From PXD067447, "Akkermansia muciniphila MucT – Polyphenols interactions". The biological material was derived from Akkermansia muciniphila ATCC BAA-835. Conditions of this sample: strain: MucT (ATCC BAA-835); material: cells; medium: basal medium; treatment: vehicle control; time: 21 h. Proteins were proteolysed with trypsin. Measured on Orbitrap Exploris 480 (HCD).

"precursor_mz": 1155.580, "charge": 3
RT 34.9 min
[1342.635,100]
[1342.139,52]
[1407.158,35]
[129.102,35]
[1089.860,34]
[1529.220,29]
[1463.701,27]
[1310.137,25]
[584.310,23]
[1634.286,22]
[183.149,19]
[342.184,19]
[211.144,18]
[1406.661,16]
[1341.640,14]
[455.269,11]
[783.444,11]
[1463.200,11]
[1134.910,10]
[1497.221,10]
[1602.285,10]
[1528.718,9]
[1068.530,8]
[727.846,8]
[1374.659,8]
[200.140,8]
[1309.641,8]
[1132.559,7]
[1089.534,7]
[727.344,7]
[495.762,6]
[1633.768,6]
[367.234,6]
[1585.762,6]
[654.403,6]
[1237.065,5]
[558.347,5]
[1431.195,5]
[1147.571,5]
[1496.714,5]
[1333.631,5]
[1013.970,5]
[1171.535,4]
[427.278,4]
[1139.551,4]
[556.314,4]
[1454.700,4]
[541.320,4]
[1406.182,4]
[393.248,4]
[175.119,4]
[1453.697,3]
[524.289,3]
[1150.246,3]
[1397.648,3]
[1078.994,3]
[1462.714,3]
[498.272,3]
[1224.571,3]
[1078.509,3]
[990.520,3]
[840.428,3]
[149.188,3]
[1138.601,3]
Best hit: AKPIMLEPIMSVEASTPTDYQGDIM[+15.9949]GDLNRR
Probability: 90%
Molecular formula: C147H242N40O50S3; Calculated monoisotopic mass: 3463.6786 Da; Cleavages seen: 8 of 30; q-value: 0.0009; Source protein: Elongation factor G (fusA, B2UMU2); Residues: 619-649; Order taken from the database: A1-K2, P3-M5, P8-D19, Y20-D23, I24-D27, L28-R30
Peak identities:
175.119,y1+
200.140,b2+
393.248,b4-NH3+
495.762,y8++
524.289,b5-NH3+
541.320,b5+
558.347,y4+
654.403,b6+
727.344,y12++
727.846,y12++ M+1
783.444,b7+
990.520,y8+
1341.640,y24++
1397.648,y25-NH3++
1453.697,y12+
1454.700,y12+ M+1
1462.714,y26++